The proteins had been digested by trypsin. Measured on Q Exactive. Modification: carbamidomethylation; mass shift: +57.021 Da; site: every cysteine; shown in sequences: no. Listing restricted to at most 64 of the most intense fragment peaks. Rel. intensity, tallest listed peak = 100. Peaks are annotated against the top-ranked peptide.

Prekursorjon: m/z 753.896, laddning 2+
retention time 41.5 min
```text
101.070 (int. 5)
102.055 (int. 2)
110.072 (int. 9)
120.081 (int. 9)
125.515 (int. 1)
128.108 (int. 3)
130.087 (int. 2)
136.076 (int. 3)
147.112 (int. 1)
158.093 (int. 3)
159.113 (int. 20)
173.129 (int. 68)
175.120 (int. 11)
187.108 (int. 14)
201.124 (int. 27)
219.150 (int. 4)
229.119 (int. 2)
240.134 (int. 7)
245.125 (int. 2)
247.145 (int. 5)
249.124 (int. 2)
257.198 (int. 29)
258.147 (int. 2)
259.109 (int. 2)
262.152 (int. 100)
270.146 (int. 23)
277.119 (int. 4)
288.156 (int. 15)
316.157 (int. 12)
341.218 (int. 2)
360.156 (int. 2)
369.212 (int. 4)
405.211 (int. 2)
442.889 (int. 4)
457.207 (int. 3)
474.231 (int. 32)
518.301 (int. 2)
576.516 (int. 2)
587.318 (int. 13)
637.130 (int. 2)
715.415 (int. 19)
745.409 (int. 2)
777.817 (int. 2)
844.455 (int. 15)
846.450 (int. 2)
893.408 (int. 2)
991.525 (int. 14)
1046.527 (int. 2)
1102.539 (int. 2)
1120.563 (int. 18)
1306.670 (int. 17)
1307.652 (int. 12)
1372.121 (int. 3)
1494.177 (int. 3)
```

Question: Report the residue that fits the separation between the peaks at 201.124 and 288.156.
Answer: Peak-to-peak difference 87.032; matches serine (S), residue mass 87.032.

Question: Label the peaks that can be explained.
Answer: 175.120 [y1+], 262.152 [y2+], 474.231 [y4+], 587.318 [y5+], 715.415 [y6+], 844.455 [y7+], 991.525 [y8+], 1120.563 [y9+], 1306.670 [y11+], 201.124 [b2+], 288.156 [b3+], 158.093 [y1-NH3+], 245.125 [y2-NH3+], 360.156 [y3-NH3+], 457.207 [y4-NH3+], 270.146 [b3-H2O+], 369.212 [b4-H2O+], 173.129 [a2+], 159.113 [internal VS-CO], 187.108 [internal VS], 229.119 [internal VE], 240.134 [internal EK-H2O], 249.124 [internal EF-CO], 258.147 [internal EK], 259.109 [internal EF-H2O], 277.119 [internal EF], 518.301 [internal FEKI], 102.055 [imm. E], 120.081 [imm. F]

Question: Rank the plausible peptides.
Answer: {"TVSVEFEKIPDSR": "high"}

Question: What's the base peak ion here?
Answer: What appears at m/z 262.152 is y2+, namely the last 2 residues (SR), charge 1+.

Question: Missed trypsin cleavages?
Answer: Total missed: 1 (after K8).

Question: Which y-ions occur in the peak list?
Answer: y1, y2, y4, y5, y6, y7, y8, y9 and y11.